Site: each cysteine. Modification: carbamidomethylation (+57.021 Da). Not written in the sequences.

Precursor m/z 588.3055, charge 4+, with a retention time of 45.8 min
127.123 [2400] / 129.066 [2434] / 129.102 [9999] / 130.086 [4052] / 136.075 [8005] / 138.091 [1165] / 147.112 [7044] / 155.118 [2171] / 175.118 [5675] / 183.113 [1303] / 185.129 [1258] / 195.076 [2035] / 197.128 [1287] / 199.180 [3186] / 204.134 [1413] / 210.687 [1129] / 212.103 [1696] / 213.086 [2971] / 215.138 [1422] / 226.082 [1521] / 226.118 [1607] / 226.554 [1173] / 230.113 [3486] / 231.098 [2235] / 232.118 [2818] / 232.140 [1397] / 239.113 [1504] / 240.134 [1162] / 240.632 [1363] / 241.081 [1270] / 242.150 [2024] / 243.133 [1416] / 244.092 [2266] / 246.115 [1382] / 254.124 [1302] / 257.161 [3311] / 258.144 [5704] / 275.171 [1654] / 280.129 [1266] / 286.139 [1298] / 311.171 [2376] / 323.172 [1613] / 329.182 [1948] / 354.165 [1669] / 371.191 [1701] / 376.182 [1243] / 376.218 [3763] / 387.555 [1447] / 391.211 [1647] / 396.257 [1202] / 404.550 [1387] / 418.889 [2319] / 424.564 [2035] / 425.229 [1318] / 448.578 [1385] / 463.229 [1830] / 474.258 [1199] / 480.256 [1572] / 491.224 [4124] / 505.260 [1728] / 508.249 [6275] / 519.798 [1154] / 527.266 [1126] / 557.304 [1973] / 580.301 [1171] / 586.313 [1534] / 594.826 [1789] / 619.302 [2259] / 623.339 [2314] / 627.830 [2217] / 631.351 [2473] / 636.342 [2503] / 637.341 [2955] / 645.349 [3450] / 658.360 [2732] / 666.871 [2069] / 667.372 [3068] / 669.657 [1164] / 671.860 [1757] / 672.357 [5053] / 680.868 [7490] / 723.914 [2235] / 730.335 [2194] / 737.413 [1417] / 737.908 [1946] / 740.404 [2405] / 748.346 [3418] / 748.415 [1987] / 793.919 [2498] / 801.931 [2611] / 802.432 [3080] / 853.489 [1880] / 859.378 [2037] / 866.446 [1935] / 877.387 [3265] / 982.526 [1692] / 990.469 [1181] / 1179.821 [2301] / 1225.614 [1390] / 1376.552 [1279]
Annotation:
| m/z | ion |
|---|---|
| 127.123 | a1 |
| 129.102 | y1-H2O |
| 130.086 | y1-NH3 |
| 138.091 | y2²⁺ |
| 147.112 | y1 |
| 155.118 | b1 |
| 242.150 | b2 |
| 246.115 | b4-NH3²⁺ |
| 257.161 | y2-H2O |
| 258.144 | y2-NH3 |
| 275.171 | y2 |
| 311.171 | b5²⁺ |
| 354.165 | b3-NH3 |
| 371.191 | b3 |
| 376.218 | y3 |
| 480.256 | a4 |
| 491.224 | b4-NH3 |
| 505.260 | y4 |
| 508.249 | b4 |
| 586.313 | b10-NH3²⁺ |
| 594.826 | b10²⁺ |
| 619.302 | y5 |
| 636.342 | b11-H2O²⁺ |
| 645.349 | b11²⁺ |
| 671.860 | b12-H2O²⁺ |
| 672.357 | b12-NH3²⁺ |
| 680.868 | b12²⁺ |
| 730.335 | y6-H2O |
| 737.413 | b13²⁺ |
| 748.346 | y6 |
| 801.931 | b14²⁺ |
| 802.432 | b14²⁺ 13C |
| 859.378 | y7-H2O |
| 866.446 | b15²⁺ |
| 877.387 | y7 |
| 990.469 | y8 |
Call: (+26)-KSEHLSVRPQTALEENETQK, 90%
Mods: an acetaldehyde adduct on the N-terminus; Monoisotopic mass: 2349.1925 Da; Precursor error: +0.2 ppm; Intensity explained: 47%; From protein: Small ribosomal subunit protein mS23 (MRPS23, Q9Y3D9); Position in protein: 150-169; Stretches of unproven order: S6-Q10

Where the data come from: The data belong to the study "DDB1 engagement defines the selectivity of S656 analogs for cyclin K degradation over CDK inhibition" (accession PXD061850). Species of origin: Homo sapiens. Recorded for this sample: strain: OCI-AML5; material: cells. Proteolysis: trypsin. Acquired on Q Exactive HF with HCD.